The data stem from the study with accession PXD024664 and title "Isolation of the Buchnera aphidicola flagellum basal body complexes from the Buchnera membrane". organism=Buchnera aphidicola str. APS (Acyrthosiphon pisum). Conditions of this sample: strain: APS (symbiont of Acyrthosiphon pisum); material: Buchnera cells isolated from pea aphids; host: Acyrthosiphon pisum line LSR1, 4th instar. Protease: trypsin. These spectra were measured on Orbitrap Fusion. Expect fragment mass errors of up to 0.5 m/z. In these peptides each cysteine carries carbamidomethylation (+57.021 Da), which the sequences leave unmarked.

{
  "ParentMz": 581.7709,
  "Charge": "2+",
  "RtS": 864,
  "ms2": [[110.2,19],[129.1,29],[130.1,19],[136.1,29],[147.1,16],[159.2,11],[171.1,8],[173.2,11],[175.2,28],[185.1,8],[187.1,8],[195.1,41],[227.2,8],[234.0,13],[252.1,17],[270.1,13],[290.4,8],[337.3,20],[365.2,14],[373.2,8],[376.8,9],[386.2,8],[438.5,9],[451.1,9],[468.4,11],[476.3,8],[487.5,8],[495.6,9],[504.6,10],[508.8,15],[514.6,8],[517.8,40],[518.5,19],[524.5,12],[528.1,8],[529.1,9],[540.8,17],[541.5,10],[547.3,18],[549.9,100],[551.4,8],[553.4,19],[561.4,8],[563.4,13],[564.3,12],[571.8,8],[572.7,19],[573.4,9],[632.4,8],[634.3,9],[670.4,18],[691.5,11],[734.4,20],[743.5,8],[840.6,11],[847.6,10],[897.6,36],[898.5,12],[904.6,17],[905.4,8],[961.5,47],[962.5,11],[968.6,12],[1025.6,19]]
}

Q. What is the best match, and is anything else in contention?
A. HGGITLM(ox)M(ox)DR (99%)

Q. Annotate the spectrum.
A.
175.2,y1
195.1,b2
252.1,b3
290.4,b6++
337.3,a4
365.2,b4
551.4,a6
561.4,b6-H2O
572.7,precursor-H2O++
968.6,y8
1025.6,y9

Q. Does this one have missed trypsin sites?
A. Zero missed sites.

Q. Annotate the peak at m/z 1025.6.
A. The peak at m/z 1025.6 comes from y9, that is, the last 9 residues (GGITLMMDR), charge 1+.

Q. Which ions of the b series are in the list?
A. b2, b3, b4 and b6.

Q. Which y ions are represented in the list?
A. y1, y8 and y9.